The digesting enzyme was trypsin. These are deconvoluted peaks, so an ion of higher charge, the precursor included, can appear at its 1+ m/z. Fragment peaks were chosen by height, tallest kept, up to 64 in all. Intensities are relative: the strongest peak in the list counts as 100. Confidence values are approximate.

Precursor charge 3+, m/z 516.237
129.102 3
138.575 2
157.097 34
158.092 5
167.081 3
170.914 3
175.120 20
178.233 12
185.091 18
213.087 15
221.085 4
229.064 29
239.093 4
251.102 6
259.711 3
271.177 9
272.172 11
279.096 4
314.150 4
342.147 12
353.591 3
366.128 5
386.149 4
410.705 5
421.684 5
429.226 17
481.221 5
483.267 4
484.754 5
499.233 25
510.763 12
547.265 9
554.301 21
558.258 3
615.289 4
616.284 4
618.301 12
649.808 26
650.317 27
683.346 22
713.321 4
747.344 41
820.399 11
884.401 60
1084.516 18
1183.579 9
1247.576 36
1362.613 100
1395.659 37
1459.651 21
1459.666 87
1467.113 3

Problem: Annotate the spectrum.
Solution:
- y1, 175.120
- y2, 272.172
- y4, 547.265
- y5, 618.301
- y6, 747.344
- y7, 884.401
- y9, 1084.516
- y10, 1247.576
- y11, 1362.613
- y12, 1459.666
- b2, 185.091
- y1-NH3, 158.092
- y4-CH4SO, 483.267
- y5-CH4SO, 554.301
- y6-CH4SO, 683.346
- y7-CH4SO, 820.399
- y10-CH4SO, 1183.579
- y10-H2O++, 615.289
- y12-CH4SO, 1395.659
- b2-H2O, 167.081
- a2, 157.097
- internal PD, 213.087
- internal YS, 251.102
- internal DY, 279.096
- internal DYS, 366.128
- internal PDYSLH, 713.321

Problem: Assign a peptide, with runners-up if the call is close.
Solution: SPDYSLHEAM(ox)QPR
How sure: 99%

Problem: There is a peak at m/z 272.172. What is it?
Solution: The annotation at m/z 272.172 is y2, which stands for the last 2 residues (PR), charge 1+.

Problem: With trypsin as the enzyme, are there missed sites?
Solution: No site was missed.